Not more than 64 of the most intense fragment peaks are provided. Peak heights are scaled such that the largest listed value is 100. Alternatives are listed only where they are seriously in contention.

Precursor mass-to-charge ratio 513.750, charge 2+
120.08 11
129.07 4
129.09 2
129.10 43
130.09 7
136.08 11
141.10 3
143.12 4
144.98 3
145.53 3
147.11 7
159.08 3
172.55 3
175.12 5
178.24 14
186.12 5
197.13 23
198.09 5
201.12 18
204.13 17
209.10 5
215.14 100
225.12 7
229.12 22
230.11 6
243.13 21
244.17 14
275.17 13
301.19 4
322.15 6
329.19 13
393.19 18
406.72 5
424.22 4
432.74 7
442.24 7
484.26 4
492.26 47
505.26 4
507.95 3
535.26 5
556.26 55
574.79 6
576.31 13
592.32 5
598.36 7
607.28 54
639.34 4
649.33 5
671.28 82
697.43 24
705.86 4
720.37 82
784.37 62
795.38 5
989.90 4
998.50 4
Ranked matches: {"EILDYAM(ox)R": "firm, 99%"}
PTMs: oxidation on M7
Molecular formula: C44H71N11O15S
Calculated mass: 1025.4852 Da
Intensity explained: 60%
Order not fixed by the main ion series: E1-I2
Peak labels: imm Y = 136.08, y1 = 175.12, a2 = 215.14, b2-H2O = 225.12, b2 = 243.13, y2 = 322.15, y3 = 393.19, y4-CH4SO = 492.26, y4 = 556.26, y5-CH4SO = 607.28, y5 = 671.28, y6-CH4SO = 720.37, y6 = 784.37

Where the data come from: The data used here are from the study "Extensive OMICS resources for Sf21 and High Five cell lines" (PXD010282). The study's record names Spodoptera frugiperda and Trichoplusia ni. Sample conditions: strain: High Five; material: cells; extract: tryptic peptides, high pH reversed-phase prefractionated; method: MaxQuant Andromeda peak list, HCD FTMS. Digestion protease: trypsin. Fragment m/z values are singly charged equivalents where a charge could be assigned, and as recorded otherwise.